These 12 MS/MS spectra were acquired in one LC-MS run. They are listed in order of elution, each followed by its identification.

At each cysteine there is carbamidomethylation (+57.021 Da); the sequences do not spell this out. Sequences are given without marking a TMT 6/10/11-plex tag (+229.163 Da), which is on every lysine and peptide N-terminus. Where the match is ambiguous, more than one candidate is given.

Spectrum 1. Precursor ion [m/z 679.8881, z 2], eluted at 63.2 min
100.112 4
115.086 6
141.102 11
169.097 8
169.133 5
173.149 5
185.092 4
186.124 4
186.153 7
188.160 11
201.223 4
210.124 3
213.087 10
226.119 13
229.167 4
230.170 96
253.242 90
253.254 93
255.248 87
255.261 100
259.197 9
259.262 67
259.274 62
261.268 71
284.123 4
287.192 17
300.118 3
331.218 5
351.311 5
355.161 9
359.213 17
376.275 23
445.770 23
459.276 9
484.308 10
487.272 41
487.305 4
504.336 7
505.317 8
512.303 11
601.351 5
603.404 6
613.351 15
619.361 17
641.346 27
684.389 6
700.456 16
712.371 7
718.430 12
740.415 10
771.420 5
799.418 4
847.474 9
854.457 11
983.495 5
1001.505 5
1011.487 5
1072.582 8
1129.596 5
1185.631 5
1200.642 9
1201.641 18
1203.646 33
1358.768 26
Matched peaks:
* 230.17 = intact tag
* 641.35 = b4
* 1358.77 = precursor
* 376.28 = y1
* 619.36 = y3
* 287.19 = b1
* 613.35 = a4
* 718.43 = y4
* 854.46 = b6
* 512.30 = b3
* 740.42 = b5
* 484.31 = a3
* 847.47 = y5
* 259.20 = a1
* 1072.58 = y7
* 505.32 = y2
* 983.50 = b7
* 601.35 = y3-H2O
* 487.31 = y2-H2O
Peptide call: GPQEVNEK
Assignment confidence: 90%

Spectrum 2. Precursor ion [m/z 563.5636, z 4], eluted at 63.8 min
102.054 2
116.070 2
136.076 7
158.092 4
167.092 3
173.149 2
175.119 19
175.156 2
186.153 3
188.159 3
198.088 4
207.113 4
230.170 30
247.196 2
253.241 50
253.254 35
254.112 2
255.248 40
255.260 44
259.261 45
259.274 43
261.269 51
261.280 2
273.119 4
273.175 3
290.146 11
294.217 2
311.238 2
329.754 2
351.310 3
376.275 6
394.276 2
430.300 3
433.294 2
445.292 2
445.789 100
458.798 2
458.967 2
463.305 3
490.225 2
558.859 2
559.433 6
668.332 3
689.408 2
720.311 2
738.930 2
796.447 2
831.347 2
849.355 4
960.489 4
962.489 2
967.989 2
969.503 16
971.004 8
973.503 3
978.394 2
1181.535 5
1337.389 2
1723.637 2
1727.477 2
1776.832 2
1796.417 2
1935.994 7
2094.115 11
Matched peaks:
* 230.17 = intact tag
* 175.12 = y1
* 290.15 = y2
* 559.43 = a1
* 273.12 = y2-NH3
* 158.09 = y1-NH3
* 849.36 = y7
* 668.33 = y9^2
* 102.05 = immonium E
* 294.22 = b1^2
* 720.31 = y6
* 490.23 = y4
* 978.39 = y8
* 394.28 = b3^2
* 458.80 = b4^2
* 831.35 = y7-H2O
Peptide call: KVTEKEEETAEDR
Assignment confidence: 90%

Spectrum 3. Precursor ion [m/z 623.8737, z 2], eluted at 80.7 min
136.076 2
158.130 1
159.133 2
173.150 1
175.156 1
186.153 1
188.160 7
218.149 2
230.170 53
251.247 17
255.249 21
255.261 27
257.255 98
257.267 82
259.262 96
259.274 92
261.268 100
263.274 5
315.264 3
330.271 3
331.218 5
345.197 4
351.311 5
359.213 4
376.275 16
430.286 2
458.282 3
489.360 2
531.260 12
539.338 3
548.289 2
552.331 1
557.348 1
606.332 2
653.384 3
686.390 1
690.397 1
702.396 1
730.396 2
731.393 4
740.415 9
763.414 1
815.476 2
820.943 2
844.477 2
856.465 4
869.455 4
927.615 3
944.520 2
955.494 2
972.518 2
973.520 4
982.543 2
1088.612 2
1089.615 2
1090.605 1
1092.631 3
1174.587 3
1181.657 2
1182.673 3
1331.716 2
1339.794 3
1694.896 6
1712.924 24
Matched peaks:
* 230.17 = intact tag
* 376.28 = y1
* 345.20 = b1
* 458.28 = b2
* 539.34 = b3-H2O
* 430.29 = a2
* 557.35 = b3
* 686.39 = b4
* 690.40 = y4
Peptide call: DLVEQGK
Assignment confidence: 90%

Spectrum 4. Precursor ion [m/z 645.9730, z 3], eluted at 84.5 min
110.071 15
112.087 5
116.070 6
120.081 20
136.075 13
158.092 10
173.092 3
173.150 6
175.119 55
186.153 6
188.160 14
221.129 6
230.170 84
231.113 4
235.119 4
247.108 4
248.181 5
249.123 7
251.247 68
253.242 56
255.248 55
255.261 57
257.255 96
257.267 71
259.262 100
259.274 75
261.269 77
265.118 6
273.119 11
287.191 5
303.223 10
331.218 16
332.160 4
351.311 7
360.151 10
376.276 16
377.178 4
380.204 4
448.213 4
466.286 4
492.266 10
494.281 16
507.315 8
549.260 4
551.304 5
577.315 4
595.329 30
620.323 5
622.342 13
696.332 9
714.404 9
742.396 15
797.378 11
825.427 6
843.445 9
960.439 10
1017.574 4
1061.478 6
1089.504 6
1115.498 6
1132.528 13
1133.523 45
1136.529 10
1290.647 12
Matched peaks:
* 230.17 = intact tag
* 120.08 = immonium F
* 376.28 = y1
* 110.07 = immonium H
* 622.34 = y3
* 492.27 = b2
* 507.32 = y2
* 620.32 = b3
* 380.20 = y4^2
Peptide call: FDQCNADPHDMK
Assignment confidence: 90%

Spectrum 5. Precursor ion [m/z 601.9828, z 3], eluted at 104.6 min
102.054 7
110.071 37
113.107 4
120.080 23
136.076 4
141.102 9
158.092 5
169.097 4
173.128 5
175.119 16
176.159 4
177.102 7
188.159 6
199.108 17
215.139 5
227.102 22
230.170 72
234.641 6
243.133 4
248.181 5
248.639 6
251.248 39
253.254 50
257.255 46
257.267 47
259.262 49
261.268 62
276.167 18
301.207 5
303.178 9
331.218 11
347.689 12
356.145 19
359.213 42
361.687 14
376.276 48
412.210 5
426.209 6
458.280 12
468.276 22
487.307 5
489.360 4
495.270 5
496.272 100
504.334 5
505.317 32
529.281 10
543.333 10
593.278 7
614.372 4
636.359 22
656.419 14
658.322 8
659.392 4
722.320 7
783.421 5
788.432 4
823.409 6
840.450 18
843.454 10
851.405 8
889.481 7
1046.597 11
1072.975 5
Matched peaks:
* 496.27 = b2
* 230.17 = intact tag
* 376.28 = y1
* 359.21 = b1
* 110.07 = immonium H
* 505.32 = y2
* 120.08 = immonium F
* 636.36 = y3
* 468.28 = a2
* 356.15 = internal PEE
* 840.45 = y5
* 361.69 = b4^2
* 331.22 = a1
* 851.41 = b5
* 102.05 = immonium E
* 823.41 = a5
* 426.21 = b5^2
* 248.64 = b2^2
* 783.42 = y4
* 487.31 = y2-H2O
* 412.21 = y5-NH3^2
Peptide call: EHPEELGFMEK
Assignment confidence: 99%

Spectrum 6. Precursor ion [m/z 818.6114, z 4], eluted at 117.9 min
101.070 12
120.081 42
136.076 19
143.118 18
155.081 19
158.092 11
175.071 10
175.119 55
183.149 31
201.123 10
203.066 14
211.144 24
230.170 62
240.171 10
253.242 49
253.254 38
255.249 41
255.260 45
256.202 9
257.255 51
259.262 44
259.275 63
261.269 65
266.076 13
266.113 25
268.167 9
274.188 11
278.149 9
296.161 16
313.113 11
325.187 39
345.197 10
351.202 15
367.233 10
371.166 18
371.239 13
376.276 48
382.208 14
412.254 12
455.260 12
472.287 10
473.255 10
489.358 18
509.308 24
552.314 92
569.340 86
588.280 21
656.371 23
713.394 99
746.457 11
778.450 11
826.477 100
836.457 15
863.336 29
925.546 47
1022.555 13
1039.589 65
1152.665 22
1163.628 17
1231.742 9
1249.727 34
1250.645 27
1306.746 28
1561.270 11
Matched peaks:
* 230.17 = intact tag
* 376.28 = y1
* 120.08 = immonium F
* 863.34 = b5
* 588.28 = b3
* 489.36 = y2
* 101.07 = immonium Q
* 746.46 = y4
* 345.20 = b1
* 473.26 = b2
Peptide call: DQDCDTFNQCGTCTTFGQCEQLK
Assignment confidence: 90%

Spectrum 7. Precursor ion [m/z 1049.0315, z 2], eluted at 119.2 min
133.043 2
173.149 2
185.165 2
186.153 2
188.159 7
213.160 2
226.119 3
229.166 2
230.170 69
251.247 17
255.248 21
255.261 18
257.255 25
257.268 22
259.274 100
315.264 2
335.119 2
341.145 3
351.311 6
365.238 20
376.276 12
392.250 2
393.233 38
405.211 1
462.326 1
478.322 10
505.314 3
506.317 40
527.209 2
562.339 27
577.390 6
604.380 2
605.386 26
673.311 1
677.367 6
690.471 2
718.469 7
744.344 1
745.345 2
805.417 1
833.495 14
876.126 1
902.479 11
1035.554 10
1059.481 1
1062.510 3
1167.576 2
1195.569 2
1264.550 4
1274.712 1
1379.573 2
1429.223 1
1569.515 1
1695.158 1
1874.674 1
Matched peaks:
* 230.17 = intact tag
* 506.32 = b2
* 393.23 = b1
* 562.34 = y3
* 605.39 = b3
* 365.24 = a1
* 833.50 = b5
* 376.28 = y1
* 902.48 = y6
* 478.32 = a2
* 1035.55 = b7
* 718.47 = b4
* 577.39 = a3
* 677.37 = y4
* 1062.51 = y7
* 226.12 = internal PQ
* 505.31 = y2
* 341.15 = internal PQD
* 133.04 = immonium C(cam)
* 185.17 = internal LV-CO
* 213.16 = internal LV
* 690.47 = a4
* 527.21 = internal PQDGE
* 805.42 = y5
Peptide call: YLVIDSDCPQDGEK
Assignment confidence: 99%

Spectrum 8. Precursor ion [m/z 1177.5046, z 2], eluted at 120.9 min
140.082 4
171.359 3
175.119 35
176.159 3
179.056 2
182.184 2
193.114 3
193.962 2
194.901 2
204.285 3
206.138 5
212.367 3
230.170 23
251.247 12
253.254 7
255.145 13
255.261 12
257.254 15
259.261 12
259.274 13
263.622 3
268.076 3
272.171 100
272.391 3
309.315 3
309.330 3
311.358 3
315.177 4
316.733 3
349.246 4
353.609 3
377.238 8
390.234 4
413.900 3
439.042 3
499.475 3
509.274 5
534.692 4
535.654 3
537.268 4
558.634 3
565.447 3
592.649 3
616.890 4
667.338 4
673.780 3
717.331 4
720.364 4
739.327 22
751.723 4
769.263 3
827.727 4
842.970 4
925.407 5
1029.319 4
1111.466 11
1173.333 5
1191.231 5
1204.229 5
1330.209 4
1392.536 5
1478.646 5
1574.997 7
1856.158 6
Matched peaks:
* 272.17 = y2
* 175.12 = y1
* 230.17 = intact tag
* 739.33 = b4
* 255.15 = y2-NH3
* 1111.47 = b7
* 377.24 = b1
* 509.27 = a2
* 925.41 = b5
* 349.25 = a1
* 537.27 = b2
Peptide call: FCSDWADEQNCPVEDPR
Assignment confidence: 90%

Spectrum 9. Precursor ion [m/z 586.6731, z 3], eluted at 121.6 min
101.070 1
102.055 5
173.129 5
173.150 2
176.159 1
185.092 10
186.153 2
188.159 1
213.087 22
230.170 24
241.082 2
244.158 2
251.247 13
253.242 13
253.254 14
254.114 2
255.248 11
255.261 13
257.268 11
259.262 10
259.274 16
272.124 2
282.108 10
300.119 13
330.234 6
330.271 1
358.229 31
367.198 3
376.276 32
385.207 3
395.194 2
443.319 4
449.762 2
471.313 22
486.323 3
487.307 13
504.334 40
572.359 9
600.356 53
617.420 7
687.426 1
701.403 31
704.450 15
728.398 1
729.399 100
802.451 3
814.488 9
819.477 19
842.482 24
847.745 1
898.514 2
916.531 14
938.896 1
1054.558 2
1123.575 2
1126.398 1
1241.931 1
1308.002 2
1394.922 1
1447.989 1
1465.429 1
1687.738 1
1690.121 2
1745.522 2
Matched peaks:
* 729.40 = b4
* 600.36 = b3
* 504.33 = y2
* 376.28 = y1
* 701.40 = a4
* 358.23 = b1
* 842.48 = b5
* 230.17 = intact tag
* 471.31 = b2
* 213.09 = internal PD
* 819.48 = y5
* 704.45 = y4
* 916.53 = y6
* 300.12 = internal PDS
* 487.31 = y2-NH3
* 185.09 = internal PD-CO
* 282.11 = internal PDS-H2O
* 572.36 = a3
* 814.49 = a5
* 617.42 = y3
* 330.23 = a1
* 102.06 = immonium E
* 443.32 = a2
* 486.32 = y2-H2O
* 802.45 = y5-NH3
* 898.51 = y6-H2O
* 1123.58 = b8-H2O
* 449.76 = y6-H2O^2
* 1054.56 = b7
* 244.16 = y2-NH3^2
* 687.43 = y4-NH3
* 101.07 = immonium Q
Peptide call: QLEEIPDSLQK
Assignment confidence: 99%

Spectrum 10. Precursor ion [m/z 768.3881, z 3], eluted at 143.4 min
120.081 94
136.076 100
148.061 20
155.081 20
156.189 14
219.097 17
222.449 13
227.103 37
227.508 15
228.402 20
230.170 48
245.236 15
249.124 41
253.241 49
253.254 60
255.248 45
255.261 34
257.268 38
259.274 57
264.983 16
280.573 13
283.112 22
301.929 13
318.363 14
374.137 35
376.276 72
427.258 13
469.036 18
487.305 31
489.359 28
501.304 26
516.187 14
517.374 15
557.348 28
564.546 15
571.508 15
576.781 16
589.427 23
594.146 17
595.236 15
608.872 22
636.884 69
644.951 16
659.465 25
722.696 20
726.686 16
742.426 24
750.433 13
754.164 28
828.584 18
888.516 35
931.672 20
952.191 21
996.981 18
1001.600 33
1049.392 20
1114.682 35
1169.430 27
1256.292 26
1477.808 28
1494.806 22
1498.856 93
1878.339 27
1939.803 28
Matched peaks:
* 136.08 = immonium Y
* 120.08 = immonium F
* 1498.86 = b10
* 636.88 = b8^2
* 230.17 = intact tag
* 374.14 = internal PEM[Oxidation]
* 1114.68 = b6
* 888.52 = b4
* 1001.60 = b5
* 501.30 = b5^2
* 148.06 = y1
* 219.10 = y2
Peptide call: KGDEIITGPEM[Oxidation]YFEAE
Assignment confidence: 90%

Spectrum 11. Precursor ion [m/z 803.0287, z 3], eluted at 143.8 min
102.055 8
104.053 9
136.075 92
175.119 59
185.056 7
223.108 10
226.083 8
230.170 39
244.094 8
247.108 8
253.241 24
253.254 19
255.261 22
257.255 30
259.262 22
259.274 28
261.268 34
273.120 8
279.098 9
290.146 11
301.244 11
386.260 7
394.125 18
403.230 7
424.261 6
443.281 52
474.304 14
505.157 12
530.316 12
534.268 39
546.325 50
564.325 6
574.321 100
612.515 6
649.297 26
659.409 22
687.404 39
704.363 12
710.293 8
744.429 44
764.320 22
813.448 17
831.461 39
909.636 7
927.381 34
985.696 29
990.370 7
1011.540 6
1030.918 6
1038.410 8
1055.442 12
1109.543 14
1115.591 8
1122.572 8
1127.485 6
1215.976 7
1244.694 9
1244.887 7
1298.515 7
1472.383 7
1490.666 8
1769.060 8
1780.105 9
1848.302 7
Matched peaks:
* 574.32 = b4
* 136.08 = immonium Y
* 175.12 = y1
* 443.28 = b3
* 546.33 = a4
* 744.43 = b6
* 534.27 = y4
* 831.46 = b7
* 230.17 = intact tag
* 687.40 = b5
* 927.38 = y7
* 649.30 = y5
* 764.32 = y6
* 659.41 = a5
* 394.13 = internal YDD
* 813.45 = b7-H2O
* 1109.54 = b9
* 1055.44 = y8
* 290.15 = y2
* 301.24 = a1
* 279.10 = internal YD
* 104.05 = immonium M
* 273.12 = y2-NH3
* 1038.41 = y8-NH3
* 244.09 = internal NE
* 102.06 = immonium E
* 226.08 = internal NE-H2O
* 403.23 = y3
* 1298.52 = y10
* 386.26 = b2
* 1030.92 = y18-H2O^2
Peptide call: VGGMLGSYDNEQYDDMIDR
Assignment confidence: 99%

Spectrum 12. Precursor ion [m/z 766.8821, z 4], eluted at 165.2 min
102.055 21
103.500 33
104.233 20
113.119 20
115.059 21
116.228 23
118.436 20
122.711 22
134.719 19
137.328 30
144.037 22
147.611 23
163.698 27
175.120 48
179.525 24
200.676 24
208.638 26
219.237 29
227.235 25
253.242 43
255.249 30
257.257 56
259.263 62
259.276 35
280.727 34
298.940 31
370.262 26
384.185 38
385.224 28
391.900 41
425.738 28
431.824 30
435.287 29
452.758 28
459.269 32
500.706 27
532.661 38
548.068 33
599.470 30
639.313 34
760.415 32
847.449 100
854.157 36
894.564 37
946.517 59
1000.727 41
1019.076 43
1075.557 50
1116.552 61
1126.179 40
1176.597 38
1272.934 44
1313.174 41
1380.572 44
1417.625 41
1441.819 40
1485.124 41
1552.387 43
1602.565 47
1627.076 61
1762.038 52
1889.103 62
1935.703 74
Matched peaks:
* 847.45 = y8
* 946.52 = y9
* 1075.56 = y10
* 175.12 = y1
* 459.27 = y4
* 760.42 = y7
* 385.22 = y3-NH3
* 102.06 = immonium E
Peptide call: ITNDAREEEMENNLTEVSGMLGNLR
Assignment confidence: 90%

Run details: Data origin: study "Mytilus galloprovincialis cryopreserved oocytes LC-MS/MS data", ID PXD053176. The analysed material came from Mytilus galloprovincialis. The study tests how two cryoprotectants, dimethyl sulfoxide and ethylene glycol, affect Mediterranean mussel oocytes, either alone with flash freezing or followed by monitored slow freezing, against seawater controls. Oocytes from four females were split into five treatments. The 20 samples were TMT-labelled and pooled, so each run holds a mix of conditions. Protein extraction, acetone precipitation, TCEP reduction, iodoacetamide alkylation, trypsin digestion, TMT10plex labelling, multiplexing and pre-fractionation into 8 fractions; LC-ESI-MS/MS on an LTQ Orbitrap Elite. Experimental condition: material: oocytes; multiplexed conditions: seawater control, DMSO 1.5 M, ethylene glycol 1.5 M, each cryoprotectant with flash freezing or monitored slow freezing; fraction: 3. Enzyme: trypsin. The measurements were made on LTQ Orbitrap Elite.